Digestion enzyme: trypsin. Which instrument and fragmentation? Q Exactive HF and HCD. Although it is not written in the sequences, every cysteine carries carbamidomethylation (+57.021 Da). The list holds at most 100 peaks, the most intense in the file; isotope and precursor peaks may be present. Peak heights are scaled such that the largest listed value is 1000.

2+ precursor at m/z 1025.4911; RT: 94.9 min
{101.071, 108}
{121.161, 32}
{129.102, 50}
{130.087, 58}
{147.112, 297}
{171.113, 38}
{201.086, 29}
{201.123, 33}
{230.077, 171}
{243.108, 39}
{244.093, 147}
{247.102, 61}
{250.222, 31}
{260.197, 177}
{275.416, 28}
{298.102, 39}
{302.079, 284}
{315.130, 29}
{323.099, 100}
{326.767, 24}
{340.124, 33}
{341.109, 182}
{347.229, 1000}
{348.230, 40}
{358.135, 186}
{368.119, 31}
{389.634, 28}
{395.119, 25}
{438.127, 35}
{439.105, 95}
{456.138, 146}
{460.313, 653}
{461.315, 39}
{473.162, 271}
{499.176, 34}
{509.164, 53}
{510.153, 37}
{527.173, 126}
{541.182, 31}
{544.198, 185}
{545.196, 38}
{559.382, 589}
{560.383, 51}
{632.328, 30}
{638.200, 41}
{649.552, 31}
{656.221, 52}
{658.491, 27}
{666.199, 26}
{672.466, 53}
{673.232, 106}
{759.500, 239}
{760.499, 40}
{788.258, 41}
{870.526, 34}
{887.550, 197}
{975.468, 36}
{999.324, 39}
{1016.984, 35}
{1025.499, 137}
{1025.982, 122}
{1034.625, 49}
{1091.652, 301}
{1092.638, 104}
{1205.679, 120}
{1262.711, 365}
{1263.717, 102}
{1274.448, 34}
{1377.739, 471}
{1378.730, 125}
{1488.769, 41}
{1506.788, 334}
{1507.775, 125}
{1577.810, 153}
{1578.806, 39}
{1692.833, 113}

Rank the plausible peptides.
DNQDAEDGNGFQSIVISLK (99%)

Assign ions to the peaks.
immonium Q = 101.071; y1-18 = 129.102; y1-17 = 130.087; y1 = 147.112; int(AE) = 201.086; int(SI) = 201.123; b2 = 230.077; int(NQ) = 243.108; int(QD) = 244.093; y2 = 260.197; int(QDA) = 315.130; b3-18 = 340.124; b3-17 = 341.109; y3 = 347.229; y3 isotope = 348.230; b3 = 358.135; b4-17 = 456.138; y4 = 460.313; y4 isotope = 461.315; b4 = 473.162; b5-17 = 527.173; b5 = 544.198; b5 isotope = 545.196; y5 = 559.382; y5 isotope = 560.383; b6-17 = 656.221; y6 = 672.466; b6 = 673.232; y7 = 759.500; y7 isotope = 760.499; b7 = 788.258; y8-17 = 870.526; y8 = 887.550; b10-17 = 999.324; precursor-17^2+ = 1016.984; y9 = 1034.625; y10 = 1091.652; y11 = 1205.679; y12 = 1262.711; y12 isotope = 1263.717; b12-17 = 1274.448; y13 = 1377.739; y14-18 = 1488.769; y14 = 1506.788; y15 = 1577.810; y15 isotope = 1578.806; y16 = 1692.833

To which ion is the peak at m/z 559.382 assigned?
That peak, m/z 559.382, is y5: the last 5 residues (VISLK), charge 1+.

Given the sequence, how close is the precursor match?
The mass error is +1.3 ppm, as the calculated m/z is 1025.4898.

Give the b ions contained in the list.
b2, b3, b4, b5, b6 and b7.